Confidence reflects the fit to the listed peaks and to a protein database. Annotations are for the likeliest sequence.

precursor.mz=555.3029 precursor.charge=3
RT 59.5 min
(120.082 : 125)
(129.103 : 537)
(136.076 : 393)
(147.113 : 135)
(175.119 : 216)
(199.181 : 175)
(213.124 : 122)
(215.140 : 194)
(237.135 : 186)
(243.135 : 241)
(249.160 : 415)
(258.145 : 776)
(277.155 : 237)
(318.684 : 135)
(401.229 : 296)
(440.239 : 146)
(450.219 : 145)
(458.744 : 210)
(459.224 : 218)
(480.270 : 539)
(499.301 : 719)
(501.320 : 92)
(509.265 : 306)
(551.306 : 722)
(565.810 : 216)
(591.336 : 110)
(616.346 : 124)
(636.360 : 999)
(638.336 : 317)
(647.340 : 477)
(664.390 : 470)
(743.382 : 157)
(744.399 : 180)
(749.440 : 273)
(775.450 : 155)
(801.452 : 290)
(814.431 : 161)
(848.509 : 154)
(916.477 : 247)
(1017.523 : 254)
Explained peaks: 136.076 -> imm(Y), 175.119 -> y1, 215.140 -> int. LT, 249.160 -> int. IY-CO, 258.145 -> b3, 277.155 -> int. IY, 401.229 -> y7(2+), 458.744 -> y8(2+), 480.270 -> y4, 509.265 -> y9(2+), 551.306 -> y5, 565.810 -> y10(2+), 638.336 -> y11-H2O(2+), 647.340 -> y11(2+), 664.390 -> y6, 801.452 -> y7, 916.477 -> y8, 1017.523 -> y9
Sequence: SGLIYLTN[+0.9840]HIAPHAR
ID confidence: 0.99
Also possible: -
PTMs: deamidation on N8
Calculated mass: 1662.8842 Da
Error: +1.6 ppm
Share of listed intensity explained: 55%
Backbone bonds with an ion: 10 of 14
Protein: DNA-binding protein Ikaros (IKZF1, Q13422)
Position in protein: 409-423
Taxon: Homo sapiens
Residues the ladder does not order: S1-L3, P12-A14

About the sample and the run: organism=Homo sapiens. Conditions of this sample: treatment: SP1 motif DNA; method: label-free; digestion: trypsin and LysC. Protein digestion was performed with trypsin. Fragmentation mode: HCD.